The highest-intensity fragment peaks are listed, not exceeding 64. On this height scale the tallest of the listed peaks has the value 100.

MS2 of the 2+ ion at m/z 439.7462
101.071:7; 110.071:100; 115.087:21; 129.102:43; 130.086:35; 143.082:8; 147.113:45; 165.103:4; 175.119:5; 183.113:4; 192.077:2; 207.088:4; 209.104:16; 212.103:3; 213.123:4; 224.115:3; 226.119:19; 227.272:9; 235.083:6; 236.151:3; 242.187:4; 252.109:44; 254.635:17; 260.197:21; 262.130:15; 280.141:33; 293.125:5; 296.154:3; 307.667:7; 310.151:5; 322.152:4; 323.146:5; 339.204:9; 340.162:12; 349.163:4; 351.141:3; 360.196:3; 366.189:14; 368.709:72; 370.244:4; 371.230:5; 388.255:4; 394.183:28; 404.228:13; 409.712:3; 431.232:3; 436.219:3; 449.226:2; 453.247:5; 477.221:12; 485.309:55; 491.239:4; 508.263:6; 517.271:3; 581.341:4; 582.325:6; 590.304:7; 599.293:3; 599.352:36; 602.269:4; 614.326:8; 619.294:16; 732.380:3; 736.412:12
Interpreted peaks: y1 147.113; y2 260.197; y3 388.255; y4 485.309; y5 599.352; y6 736.412; y6++ 368.709; y7++ 404.228; b2 143.082; b3 280.141; b4 394.183; b5 491.239; b6 619.294; b6++ 310.151; b7 732.380; y1-H2O 129.102; y1-NH3 130.086; y2-H2O 242.187; y3-H2O 370.244; y3-NH3 371.230; y5-NH3 582.325; y6-NH3++ 360.196; b3-H2O 262.130; b6-NH3 602.269; a2 115.087; a4 366.189; precursor-NH3++ 431.232; int. AH 209.104; int. NP 212.103; int. HN-CO 224.115; int. PQ 226.119; int. HN 252.109; int. AHN 323.146; int. PQL 339.204; int. NPQ 340.162; int. HNP 349.163; int. NPQL 453.247; int. HNPQ 477.221; Imm-Q 101.071; Imm-H 110.071
Peptide: AAHNPQLK
Match confidence: 0.99
Other possibilities: n/a
Mods: none
Backbone bonds with an ion: 7 of 7
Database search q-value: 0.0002
Observed mass: 877.478 Da

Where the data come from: The peptides result from digestion with trypsin. Fragmentation mode: HCD.